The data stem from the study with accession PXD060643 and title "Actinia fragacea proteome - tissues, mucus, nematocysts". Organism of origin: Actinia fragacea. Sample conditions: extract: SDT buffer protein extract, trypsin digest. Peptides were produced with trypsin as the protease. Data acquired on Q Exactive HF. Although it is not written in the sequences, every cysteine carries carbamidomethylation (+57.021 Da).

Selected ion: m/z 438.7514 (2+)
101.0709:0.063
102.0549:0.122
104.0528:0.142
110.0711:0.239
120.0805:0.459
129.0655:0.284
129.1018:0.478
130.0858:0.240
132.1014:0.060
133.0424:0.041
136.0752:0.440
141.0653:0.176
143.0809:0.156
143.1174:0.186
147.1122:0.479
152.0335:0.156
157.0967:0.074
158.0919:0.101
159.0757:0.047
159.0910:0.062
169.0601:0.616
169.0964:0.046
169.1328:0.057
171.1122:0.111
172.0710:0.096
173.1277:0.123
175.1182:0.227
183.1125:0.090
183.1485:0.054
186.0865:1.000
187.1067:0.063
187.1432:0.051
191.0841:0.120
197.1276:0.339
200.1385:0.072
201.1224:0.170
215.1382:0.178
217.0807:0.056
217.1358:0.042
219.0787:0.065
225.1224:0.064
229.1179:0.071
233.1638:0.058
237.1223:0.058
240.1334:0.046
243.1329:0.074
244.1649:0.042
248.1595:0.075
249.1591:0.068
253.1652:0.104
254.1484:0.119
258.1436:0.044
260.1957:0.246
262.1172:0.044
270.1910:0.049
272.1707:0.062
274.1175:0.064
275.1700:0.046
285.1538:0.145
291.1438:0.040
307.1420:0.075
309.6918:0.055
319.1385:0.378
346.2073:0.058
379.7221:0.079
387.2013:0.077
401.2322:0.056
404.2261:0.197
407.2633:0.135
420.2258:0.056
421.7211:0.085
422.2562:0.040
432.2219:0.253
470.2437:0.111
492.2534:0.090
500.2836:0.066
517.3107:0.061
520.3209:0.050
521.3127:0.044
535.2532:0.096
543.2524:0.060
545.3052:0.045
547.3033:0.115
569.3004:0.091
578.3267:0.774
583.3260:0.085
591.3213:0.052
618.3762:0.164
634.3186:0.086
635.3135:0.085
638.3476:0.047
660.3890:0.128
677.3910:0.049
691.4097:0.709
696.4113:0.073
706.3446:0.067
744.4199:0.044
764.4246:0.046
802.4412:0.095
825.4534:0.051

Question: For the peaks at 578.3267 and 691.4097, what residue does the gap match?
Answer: For a gap of 113.0830, the match is leucine or isoleucine (L/I), with residue mass 113.0841.

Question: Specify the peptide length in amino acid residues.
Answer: The peptide is 8 residues long.

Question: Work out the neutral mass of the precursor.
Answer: Evaluating 2 × (m/z − 1.00728) gives 875.488 Da.

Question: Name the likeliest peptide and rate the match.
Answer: GQIGNFIK (99%)

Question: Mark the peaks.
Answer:
- 101.0709: imm Q
- 120.0805: imm F
- 129.1018: y1-H2O
- 130.0858: y1-NH3
- 147.1122: y1
- 158.0919: a2
- 169.0601: b2-NH3
- 186.0865: b2
- 260.1957: y2
- 285.1538: IGN internal
- 319.1385: GNF internal
- 346.2073: y6++
- 407.2633: y3
- 432.2219: IGNF internal
- 578.3267: y5
- 691.4097: y6
- 802.4412: y7-NH3

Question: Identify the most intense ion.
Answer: The peak at m/z 186.0865 belongs to b2, i.e. the first 2 residues (GQ), charge 1+.

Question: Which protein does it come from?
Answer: Uncharacterized protein LOC116300823 (LOC116300823, A0A6P8IFX5, Actinia tenebrosa), residues 268 to 275.

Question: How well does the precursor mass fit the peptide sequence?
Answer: Expected m/z 438.7505; deviation +2.0 ppm.

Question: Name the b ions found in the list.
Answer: b2.